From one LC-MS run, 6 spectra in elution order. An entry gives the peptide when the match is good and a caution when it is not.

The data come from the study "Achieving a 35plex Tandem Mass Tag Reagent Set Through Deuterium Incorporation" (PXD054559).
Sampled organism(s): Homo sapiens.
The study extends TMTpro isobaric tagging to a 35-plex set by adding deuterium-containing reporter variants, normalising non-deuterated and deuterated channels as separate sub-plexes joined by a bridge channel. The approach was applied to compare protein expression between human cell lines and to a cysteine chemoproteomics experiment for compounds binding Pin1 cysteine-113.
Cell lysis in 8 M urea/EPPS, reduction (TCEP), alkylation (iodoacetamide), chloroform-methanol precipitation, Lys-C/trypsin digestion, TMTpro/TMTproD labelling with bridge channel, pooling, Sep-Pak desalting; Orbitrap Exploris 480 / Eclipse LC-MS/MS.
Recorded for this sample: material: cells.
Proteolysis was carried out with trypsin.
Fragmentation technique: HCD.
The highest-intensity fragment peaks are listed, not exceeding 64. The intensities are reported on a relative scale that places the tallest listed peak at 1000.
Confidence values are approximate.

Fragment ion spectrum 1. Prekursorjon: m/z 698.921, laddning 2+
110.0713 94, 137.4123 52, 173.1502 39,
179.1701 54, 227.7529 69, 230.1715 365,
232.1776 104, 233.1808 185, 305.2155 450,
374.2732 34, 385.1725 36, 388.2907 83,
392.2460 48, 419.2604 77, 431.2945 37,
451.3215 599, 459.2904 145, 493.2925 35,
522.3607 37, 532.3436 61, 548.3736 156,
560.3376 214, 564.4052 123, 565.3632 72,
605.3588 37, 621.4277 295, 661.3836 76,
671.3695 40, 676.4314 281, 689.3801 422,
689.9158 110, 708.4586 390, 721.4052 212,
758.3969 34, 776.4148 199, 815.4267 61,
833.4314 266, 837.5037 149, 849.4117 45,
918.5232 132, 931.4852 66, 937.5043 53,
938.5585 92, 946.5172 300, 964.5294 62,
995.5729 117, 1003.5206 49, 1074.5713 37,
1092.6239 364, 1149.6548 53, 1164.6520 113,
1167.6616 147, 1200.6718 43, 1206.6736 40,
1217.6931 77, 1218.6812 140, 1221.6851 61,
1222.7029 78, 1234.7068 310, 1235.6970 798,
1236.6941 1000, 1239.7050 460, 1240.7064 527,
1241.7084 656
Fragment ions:
- 451.3215: y1 +K[+304.2071]
- 564.4052: y2 +L
- 621.4277: y3 +G
- 708.4586: y4 +S
- 837.5037: y5 +E
- 938.5585: y6 +T
- 995.5729: y7 +G
- 459.2904: b2 +[+304.2071]-PG
- 560.3376: b3 +T
- 689.3801: b4 +E
- 776.4148: b5 +S
- 833.4314: b6 +G
- 946.5172: b7 +L
- 671.3695: b4-H2O
- 758.3969: b5-H2O
- 815.4267: b6-H2O
- 374.2732: a1
- 431.2945: a2
- 532.3436: a3
- 661.3836: a4
- 918.5232: a7
- 689.9158: precursor-H2O²⁺
- 305.2155: whole tag
Match: [+304.2071]-PGTESGLK[+304.2071] (99%)
Elemental formula: C49[13C]14H107N11[15N]4O19; Share of listed intensity explained: 38%; Precursor neutral mass: 1395.827 Da

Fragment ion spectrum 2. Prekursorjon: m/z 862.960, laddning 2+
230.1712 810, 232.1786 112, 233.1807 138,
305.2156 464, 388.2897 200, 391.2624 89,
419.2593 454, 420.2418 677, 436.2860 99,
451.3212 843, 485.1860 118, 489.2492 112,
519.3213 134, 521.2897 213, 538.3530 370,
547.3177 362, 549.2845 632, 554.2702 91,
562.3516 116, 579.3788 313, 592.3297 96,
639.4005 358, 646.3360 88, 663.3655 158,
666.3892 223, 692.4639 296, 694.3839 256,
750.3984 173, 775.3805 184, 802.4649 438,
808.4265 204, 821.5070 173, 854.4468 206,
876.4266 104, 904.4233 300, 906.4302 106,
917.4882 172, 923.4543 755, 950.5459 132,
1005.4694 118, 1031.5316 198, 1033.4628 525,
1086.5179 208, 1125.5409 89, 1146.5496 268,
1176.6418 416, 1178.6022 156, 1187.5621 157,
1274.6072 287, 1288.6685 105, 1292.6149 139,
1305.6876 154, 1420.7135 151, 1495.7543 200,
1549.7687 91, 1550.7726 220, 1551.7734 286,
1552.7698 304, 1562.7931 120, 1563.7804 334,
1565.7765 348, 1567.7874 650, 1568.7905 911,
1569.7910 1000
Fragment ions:
- 451.3212: y1 +K[+304.2071]
- 579.3788: y2 +Q
- 692.4639: y3 +L
- 821.5070: y4 +E
- 950.5459: y5 +E
- 1176.6418: y7 +PE
- 1305.6876: y8 +E
- 420.2418: b1 +[+304.2071]-D
- 549.2845: b2 +E
- 646.3360: b3 +P
- 775.3805: b4 +E
- 904.4233: b5 +E
- 1033.4628: b6 +E
- 1146.5496: b7 +L
- 1274.6072: b8 +Q
- 562.3516: y2-NH3
- 1288.6685: y8-NH3
- 521.2897: a2
- 876.4266: a5
- 1005.4694: a6
- 854.4468: precursor-NH3²⁺
- 485.1860: internal EPEE
- 305.2156: whole tag
Match: [+304.2071]-DEPEEELQK[+304.2071] (99%)
Elemental formula: C62[13C]14H123N13[15N]4O27; Share of listed intensity explained: 37%; Precursor neutral mass: 1723.905 Da
Another precursor seems to contribute: [+304.2071]-NQFNDYTSK[+304.2071], 2+, precursor 862.96. Ions: y2 538.3530, b2 547.3177, y3 639.4005, b3 694.3839, y4 802.4649, b4 808.4265, y5 917.4882, b5 923.4543, y6 1031.5316, b6 1086.5179, y7 1178.6022, b7 1187.5621

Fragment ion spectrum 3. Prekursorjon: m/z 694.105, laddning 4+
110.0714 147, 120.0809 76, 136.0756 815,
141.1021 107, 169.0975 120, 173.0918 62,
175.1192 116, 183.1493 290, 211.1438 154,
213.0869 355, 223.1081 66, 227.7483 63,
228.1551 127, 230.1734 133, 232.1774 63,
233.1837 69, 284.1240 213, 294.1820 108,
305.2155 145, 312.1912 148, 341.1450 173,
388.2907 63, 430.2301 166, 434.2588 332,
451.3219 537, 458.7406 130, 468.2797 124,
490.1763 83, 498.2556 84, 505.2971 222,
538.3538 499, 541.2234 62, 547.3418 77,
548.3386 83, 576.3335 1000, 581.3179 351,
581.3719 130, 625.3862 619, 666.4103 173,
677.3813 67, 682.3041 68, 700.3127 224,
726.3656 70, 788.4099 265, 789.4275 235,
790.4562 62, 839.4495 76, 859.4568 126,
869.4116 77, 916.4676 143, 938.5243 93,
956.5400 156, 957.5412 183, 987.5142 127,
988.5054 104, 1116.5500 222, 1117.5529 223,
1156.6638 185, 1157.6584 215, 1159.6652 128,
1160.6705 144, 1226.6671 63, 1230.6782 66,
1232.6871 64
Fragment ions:
- 451.3219: y1 +K[+304.2071]
- 538.3538: y2 +S
- 625.3862: y3 +S
- 956.5400: y6 +PAY
- 434.2588: b1 +[+304.2071]-E
- 505.2971: b2 +A
- 576.3335: b3 +A
- 788.4099: b5 +PD
- 859.4568: b6 +A
- 916.4676: b7 +G
- 987.5142: b8 +A
- 1116.5500: b9 +E
- 938.5243: y6-H2O
- 548.3386: a3
- 141.1021: internal AP-CO
- 169.0975: internal AP
- 173.0918: internal TA
- 183.1493: internal PI-CO
- 211.1438: internal PI
- 213.0869: internal PD
- 284.1240: internal APD
- 294.1820: internal PIT-H2O
- 312.1912: internal PIT
- 341.1450: internal PDAG
- 498.2556: internal PITAD
- 541.2234: internal PDAGAE
- 136.0756: Imm-Y
- 305.2155: whole tag
- 957.5412: y6 iso1
- 1117.5529: b9 iso1
Match: [+304.2071]-EAAPDAGAEPITADSDPAYSSK[+304.2071] with an M+2 precursor (99%)
Elemental formula: C107[13C]14H189N25[15N]4O44; Share of listed intensity explained: 66%; Precursor neutral mass: 2772.391 Da (M+2 peak)

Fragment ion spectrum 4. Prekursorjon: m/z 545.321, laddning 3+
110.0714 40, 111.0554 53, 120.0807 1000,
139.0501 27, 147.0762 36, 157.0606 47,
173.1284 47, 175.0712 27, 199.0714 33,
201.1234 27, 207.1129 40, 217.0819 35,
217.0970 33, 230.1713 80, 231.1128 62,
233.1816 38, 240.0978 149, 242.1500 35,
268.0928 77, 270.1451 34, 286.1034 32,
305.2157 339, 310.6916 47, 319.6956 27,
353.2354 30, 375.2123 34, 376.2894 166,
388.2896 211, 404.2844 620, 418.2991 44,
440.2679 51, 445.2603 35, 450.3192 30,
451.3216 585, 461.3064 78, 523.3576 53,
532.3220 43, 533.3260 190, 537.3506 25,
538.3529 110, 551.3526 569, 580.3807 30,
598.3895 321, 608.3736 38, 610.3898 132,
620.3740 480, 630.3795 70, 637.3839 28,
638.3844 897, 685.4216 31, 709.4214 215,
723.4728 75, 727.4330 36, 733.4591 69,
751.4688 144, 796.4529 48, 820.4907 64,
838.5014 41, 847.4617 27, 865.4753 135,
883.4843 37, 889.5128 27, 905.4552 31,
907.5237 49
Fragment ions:
- 451.3216: y1 +K[+304.2071]
- 598.3895: y2 +F
- 727.4330: y3 +E
- 796.4529: y4 +S[-18.0106]
- 883.4843: y5 +S
- 404.2844: b1 +[+304.2071]-V
- 551.3526: b2 +F
- 638.3844: b3 +S
- 751.4688: b4 +L
- 838.5014: b5 +S
- 907.5237: b6 +S[-18.0106]
- 580.3807: y2-H2O
- 709.4214: y3-H2O
- 865.4753: y5-H2O
- 620.3740: b3-H2O
- 733.4591: b4-H2O
- 820.4907: b5-H2O
- 889.5128: b6-H2O
- 376.2894: a1
- 523.3576: a2
- 610.3898: a3
- 723.4728: a4
- 139.0501: internal SS[-18.0106]-H2O
- 157.0606: internal SS[-18.0106]
- 173.1284: internal SL-CO
- 199.0714: internal S[-18.0106]E
- 201.1234: internal SL
- 268.0928: internal SS[-18.0106]E-H2O
- 270.1451: internal LSS[-18.0106]
- 286.1034: internal SS[-18.0106]E
- 120.0807: Imm-F
- 305.2157: whole tag
Match: [+304.2071]-VFSLSS[-18.0106]EFK[+304.2071] (85%); else anything else (15%)
Elemental formula: C65[13C]14H122N12[15N]4O20; Share of listed intensity explained: 78%; Precursor neutral mass: 1632.941 Da

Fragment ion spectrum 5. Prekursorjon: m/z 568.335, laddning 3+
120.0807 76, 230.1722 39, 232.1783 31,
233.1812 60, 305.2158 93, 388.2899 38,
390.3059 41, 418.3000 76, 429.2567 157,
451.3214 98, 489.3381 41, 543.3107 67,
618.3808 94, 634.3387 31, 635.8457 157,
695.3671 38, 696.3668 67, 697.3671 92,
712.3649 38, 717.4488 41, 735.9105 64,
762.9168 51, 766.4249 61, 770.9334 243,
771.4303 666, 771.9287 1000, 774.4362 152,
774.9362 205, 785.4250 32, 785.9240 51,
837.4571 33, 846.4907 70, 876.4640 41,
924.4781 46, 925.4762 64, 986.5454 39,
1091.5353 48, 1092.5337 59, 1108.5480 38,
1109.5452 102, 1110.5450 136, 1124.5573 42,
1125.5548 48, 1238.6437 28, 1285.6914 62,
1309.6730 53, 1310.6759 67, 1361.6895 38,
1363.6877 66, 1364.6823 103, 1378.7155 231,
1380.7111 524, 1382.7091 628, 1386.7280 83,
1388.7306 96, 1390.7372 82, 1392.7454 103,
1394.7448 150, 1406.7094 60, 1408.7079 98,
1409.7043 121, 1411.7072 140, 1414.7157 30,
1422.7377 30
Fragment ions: none made
Match: none found
Precursor neutral mass: 1701.983 Da

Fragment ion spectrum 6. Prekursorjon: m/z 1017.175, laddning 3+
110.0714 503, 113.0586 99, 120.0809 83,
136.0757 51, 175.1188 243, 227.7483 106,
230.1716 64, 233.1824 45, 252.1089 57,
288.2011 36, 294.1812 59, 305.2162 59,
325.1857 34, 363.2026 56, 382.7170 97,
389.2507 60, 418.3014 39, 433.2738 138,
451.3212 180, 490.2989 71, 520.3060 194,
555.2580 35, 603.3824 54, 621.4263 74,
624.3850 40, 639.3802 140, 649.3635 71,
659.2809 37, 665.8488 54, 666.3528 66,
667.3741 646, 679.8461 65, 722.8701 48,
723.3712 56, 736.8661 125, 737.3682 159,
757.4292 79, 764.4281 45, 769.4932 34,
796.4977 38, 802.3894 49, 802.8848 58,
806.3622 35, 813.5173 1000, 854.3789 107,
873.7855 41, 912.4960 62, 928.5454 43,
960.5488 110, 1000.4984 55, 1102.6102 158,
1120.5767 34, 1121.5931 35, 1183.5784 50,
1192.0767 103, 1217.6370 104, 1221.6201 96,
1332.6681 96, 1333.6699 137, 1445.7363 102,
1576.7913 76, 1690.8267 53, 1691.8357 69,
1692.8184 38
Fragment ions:
- 175.1188: y1 +R
- 288.2011: y2 +I
- 389.2507: y3 +T
- 490.2989: y4 +T
- 603.3824: y5 +L
- 813.5173: y7 +PI
- 928.5454: y8 +D
- 1102.6102: y10 +SS
- 1217.6370: y11 +D
- 1332.6681: y12 +D
- 1445.7363: y13 +L
- 723.3712: y13²⁺
- 1576.7913: y14 +M
- 1690.8267: y15 +N
- 433.2738: b1 +[+304.2071]-Q
- 520.3060: b2 +S
- 667.3741: b3 +F
- 764.4281: b4 +P
- 960.5488: b6 +PV
- 1120.5767: b7 +C[+57.0215]
- 1221.6201: b8 +T
- 679.8461: b9²⁺ +H
- 736.8661: b10²⁺ +N
- 802.3894: b11²⁺ +M
- 796.4977: y7-NH3
- 649.3635: b3-H2O
- 639.3802: a3
- 252.1089: internal HN
- 294.1812: internal PPV
- 555.2580: internal PPVC[+57.0215]T
- 110.0714: Imm-H
- 120.0809: Imm-F
- 305.2162: whole tag
- 737.3682: b10²⁺ iso1
- 802.8848: b11²⁺ iso1
- 1333.6699: y12 iso1
- 1691.8357: y15 iso1
Match: [+304.2071]-QSFPPVC[+57.0215]THNMLDDSSDPILTTIR with an M+1 precursor (90%)
Elemental formula: C125[13C]7H211N33[15N]2O43S2; Share of listed intensity explained: 75%; Precursor neutral mass: 3048.503 Da (M+1 peak)